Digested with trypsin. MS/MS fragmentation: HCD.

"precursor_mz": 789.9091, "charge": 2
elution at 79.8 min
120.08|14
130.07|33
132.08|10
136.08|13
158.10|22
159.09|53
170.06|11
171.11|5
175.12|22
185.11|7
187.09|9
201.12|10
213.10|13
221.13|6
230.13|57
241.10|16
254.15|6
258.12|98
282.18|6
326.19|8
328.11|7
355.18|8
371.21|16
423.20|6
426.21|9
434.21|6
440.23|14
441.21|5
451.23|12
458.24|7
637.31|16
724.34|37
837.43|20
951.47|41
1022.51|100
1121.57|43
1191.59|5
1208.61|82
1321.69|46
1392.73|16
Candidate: WALSVANLSWFER (99%)
Chemical formula: C75H107N19O19
Precursor mass error: +2.9 ppm
Matched intensity: 79%
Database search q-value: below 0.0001
Measured neutral mass: 1577.804 Da
Stretches of unproven order: F11-E12
Assignments: [(175.12, "y1"), (451.23, "y3"), (637.31, "y4"), (724.34, "y5"), (837.43, "y6"), (951.47, "y7"), (1022.51, "y8"), (1121.57, "y9"), (1208.61, "y10"), (1321.69, "y11"), (1392.73, "y12"), (258.12, "b2"), (371.21, "b3"), (458.24, "b4"), (434.21, "y3-17"), (1191.59, "y10-17"), (440.23, "b4-18"), (230.13, "a2"), (171.11, "int. VA"), (201.12, "int. LS"), (120.08, "imm(F)"), (159.09, "imm(W)")]